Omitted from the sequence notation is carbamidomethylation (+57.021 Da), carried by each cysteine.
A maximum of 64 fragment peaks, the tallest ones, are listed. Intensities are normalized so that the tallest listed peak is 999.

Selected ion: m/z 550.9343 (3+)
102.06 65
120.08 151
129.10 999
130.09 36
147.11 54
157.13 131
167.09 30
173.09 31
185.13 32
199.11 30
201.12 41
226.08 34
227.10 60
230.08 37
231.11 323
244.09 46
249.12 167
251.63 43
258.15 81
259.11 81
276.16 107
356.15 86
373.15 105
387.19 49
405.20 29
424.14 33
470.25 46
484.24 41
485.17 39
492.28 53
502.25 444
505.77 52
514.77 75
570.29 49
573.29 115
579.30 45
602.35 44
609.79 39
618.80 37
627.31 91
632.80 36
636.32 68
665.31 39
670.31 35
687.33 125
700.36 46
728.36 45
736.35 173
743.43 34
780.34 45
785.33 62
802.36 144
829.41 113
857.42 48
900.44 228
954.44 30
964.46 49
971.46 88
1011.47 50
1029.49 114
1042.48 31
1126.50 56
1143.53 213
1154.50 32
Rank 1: unknown

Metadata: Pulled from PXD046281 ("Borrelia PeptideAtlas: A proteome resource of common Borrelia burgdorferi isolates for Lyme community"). The sample was sourced from Borreliella burgdorferi. Conditions of this sample: run type: fraction series; strain: B31-5A4; extract: total proteome, high pH reversed-phase fractionation; fraction: fraction 7.